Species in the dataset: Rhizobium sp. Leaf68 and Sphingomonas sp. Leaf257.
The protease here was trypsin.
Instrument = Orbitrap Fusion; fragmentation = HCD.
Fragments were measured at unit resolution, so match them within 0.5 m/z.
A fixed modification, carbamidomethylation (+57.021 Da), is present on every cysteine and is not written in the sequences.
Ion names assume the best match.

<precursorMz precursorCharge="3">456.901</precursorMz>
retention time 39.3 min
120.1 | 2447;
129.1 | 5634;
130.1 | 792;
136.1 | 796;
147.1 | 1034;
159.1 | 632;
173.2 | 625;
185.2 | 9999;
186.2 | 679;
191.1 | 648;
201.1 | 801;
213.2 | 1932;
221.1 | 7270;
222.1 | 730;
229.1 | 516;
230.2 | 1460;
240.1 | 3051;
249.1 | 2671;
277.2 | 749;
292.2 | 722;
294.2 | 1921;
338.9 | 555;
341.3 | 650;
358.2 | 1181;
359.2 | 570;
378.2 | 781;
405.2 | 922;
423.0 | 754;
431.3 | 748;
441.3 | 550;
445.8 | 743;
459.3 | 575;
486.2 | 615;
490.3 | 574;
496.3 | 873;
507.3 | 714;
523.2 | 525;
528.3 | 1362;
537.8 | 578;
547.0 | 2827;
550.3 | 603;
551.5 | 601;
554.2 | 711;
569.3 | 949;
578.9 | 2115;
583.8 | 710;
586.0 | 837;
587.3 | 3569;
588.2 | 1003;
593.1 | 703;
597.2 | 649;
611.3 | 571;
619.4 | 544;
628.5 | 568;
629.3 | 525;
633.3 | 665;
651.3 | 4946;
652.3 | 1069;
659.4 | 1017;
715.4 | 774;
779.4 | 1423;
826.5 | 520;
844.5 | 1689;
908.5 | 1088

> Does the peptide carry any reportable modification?
Yes. On the peptide: oxidation on M10.

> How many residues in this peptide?
The peptide has 11 residues.

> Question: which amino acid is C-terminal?
Lysine (K).

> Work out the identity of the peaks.
147.1 is y1+ +K; 294.2 is y2+ +M[+15.9949]; 554.2 is y4+ +ME; 651.3 is y5+ +P; 779.4 is y6+ +K; 908.5 is y7+ +E; 528.3 is y8++ +F; 578.9 is y9++ +T; 628.5 is y10++ +V; 213.2 is b2+ +IV; 129.1 is y1-H2O+; 277.2 is y2-NH3+; 405.2 is y3-H2O+; 633.3 is y5-H2O+; 185.2 is a2+; 120.1 is immonium F; 652.3 is y5+ isotope

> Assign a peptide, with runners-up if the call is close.
1. IVTFEKPMEM[+15.9949]K (firm)

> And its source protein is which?
Glutathione-independent formaldehyde dehydrogenase (HLV41_18970, A0A7Y7USL1, Sphingomonas sanguinis), residues 8 to 18 (other genes whose proteins hold it: 1).

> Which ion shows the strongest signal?
The ion a2+ accounts for m/z 185.2: the first 2 residues (IV), charge 1+, minus CO.

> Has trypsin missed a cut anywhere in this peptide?
No missed cleavages.